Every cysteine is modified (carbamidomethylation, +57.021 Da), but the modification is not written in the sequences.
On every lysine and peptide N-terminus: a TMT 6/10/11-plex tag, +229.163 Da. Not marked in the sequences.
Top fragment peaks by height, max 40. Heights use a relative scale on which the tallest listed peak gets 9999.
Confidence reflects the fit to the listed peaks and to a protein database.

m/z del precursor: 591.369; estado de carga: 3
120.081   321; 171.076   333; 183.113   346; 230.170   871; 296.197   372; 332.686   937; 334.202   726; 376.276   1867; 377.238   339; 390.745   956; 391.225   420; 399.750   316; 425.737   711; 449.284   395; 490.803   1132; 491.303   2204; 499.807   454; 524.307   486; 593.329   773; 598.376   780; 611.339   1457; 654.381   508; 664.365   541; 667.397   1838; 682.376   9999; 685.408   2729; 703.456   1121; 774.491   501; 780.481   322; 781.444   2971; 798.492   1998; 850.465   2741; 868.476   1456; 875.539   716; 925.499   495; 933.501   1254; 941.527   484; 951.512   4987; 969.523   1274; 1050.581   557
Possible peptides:
  ASPLSIVTALVDK - 0.99
Formula: C75[13C]8H144N16[15N]2O23
Explained intensity: 28%
Species: Felis catus
Neutral mass: 1771.085 Da
Fragment annotation: [(376.276, "y1"), (491.303, "y2"), (703.456, "y4"), (774.491, "y5"), (875.539, "y6"), (598.376, "b4"), (685.408, "b5"), (798.492, "b6"), (667.397, "b5-H2O"), (780.481, "b6-H2O"), (230.170, "intact tag")]

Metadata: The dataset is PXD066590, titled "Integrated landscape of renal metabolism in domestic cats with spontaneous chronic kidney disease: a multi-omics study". Sample organism: Felis catus. The digest was prepared with trypsin. These spectra were measured on Orbitrap Fusion Lumos.